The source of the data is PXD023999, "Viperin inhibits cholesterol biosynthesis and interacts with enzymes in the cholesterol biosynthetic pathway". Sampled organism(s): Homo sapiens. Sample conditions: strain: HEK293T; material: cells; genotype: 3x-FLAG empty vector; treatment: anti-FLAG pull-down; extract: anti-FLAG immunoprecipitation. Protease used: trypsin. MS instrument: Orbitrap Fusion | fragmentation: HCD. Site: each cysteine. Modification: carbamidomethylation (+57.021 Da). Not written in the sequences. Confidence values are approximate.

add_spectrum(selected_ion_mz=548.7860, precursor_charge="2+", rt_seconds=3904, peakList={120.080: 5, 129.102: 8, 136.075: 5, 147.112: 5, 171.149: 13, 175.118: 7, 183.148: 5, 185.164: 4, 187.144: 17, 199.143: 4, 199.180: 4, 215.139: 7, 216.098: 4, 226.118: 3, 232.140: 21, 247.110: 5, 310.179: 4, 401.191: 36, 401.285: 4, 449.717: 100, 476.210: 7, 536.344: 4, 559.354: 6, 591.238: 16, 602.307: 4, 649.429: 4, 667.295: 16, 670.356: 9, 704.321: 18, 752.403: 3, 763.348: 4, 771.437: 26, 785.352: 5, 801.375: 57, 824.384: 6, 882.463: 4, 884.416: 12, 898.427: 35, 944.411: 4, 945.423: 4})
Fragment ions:
y_1 175.118
y_2 232.140
y_4 476.210
y_5 591.238
y_6 704.321
y_7 801.375
y_7 2+ 401.191
y_8 898.427
y_8 2+ 449.717
b_2 199.143
a_2 171.149
PPLDED internal 667.295
Rank 1: VVPPLDEDGR
Confidence: very strong
Other possibilities: -
Molecular formula: C47H77N13O17
Error: +1.3 ppm
Intensity explained: 66%
Bond coverage: 7 of 9
Protein's organism: Homo sapiens
Stretches of unproven order: E7-D8